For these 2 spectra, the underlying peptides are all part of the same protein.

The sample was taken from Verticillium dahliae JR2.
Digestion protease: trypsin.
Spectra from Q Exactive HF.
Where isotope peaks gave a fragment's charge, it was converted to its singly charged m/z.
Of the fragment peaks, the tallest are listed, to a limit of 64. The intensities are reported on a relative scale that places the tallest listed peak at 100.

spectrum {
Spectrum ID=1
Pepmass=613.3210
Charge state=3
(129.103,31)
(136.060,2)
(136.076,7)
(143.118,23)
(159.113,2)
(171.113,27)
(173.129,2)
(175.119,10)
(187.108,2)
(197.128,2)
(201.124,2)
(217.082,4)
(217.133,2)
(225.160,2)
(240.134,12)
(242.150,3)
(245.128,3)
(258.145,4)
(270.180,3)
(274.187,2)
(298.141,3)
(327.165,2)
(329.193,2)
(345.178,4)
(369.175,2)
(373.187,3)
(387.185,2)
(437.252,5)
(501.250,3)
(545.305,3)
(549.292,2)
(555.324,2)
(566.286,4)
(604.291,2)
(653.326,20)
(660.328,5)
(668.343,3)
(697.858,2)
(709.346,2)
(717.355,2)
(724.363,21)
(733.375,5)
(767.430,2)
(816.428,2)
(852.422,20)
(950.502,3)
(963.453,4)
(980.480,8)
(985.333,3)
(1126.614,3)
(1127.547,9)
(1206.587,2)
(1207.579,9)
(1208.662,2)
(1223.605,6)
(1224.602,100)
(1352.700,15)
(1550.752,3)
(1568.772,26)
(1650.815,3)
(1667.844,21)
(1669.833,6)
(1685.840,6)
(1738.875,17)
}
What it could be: {"VAVSEKPFQQASEYVR": "near certain"}
What each peak is: 136.076: imm(Y) | 143.118: a2 | 159.113: internal VS-CO | 171.113: b2 | 175.119: y1 | 187.108: internal VS | 217.082: internal SE | 217.133: internal PF-CO | 240.134: internal EK-H2O | 245.128: internal PF | 258.145: internal EK | 270.180: b3 | 274.187: y2 | 327.165: y5(2+) | 345.178: internal SEK | 373.187: internal PFQ | 387.185: internal AVSE | 437.252: y3 | 501.250: internal PFQQ | 604.291: y10-NH3(2+) | 653.326: y5 | 668.343: y11-NH3(2+) | 724.363: y6 | 852.422: y7 | 963.453: y8-NH3 | 980.480: y8 | 1127.547: y9 | 1206.587: y10-H2O | 1207.579: y10-NH3 | 1224.602: y10 | 1352.700: y11 | 1550.752: y13-H2O | 1568.772: y13 | 1650.815: y14-NH3 | 1667.844: y14 | 1738.875: y15

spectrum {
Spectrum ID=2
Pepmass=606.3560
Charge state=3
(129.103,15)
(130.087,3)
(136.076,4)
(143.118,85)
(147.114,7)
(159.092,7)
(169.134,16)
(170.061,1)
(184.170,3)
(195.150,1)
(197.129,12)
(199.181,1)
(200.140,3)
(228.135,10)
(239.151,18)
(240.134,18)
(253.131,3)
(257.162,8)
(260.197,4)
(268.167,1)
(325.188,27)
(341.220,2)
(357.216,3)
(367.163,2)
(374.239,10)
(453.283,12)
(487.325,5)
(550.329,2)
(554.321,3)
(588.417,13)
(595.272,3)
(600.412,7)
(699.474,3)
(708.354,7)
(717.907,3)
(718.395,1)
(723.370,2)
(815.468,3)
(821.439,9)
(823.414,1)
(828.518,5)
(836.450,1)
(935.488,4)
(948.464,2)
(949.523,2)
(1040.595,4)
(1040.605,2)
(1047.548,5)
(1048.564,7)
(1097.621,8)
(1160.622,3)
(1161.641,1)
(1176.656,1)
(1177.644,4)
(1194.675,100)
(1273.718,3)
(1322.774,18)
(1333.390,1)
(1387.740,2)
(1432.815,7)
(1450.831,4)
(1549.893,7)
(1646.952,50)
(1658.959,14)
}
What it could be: {"(cam)-IPVQKPGPDEVLINIK": "very likely"}
What each peak is: 129.103: y1-H2O | 130.087: y1-NH3 | 143.118: a1 | 147.114: y1 | 169.134: internal PV-CO | 197.129: internal PV | 200.140: internal VQ-CO | 228.135: internal VQ | 257.162: internal QK | 260.197: y2 | 268.167: b2 | 325.188: internal PVQ | 341.220: internal LIN | 357.216: y3-NH3 | 367.163: internal PGPD | 374.239: y3 | 453.283: internal PVQK | 487.325: y4 | 595.272: internal PGPDEV | 600.412: y5 | 699.474: y6 | 815.468: y15-NH3(2+) | 828.518: y7 | 1040.595: y9 | 1097.621: y10 | 1176.656: y11-H2O | 1177.644: y11-NH3 | 1194.675: y11 | 1322.774: y12 | 1432.815: y13-H2O | 1450.831: y13 | 1549.893: y14 | 1646.952: y15

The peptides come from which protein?
alcohol dehydrogenase (BJF96_g4110, A0A2J8CIU0).

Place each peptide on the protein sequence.
IPVQKPGPDEVLINIK (26-41), VAVSEKPFQQASEYVR (250-265).

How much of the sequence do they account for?
Sequence coverage is 9% (32 of 352 residues).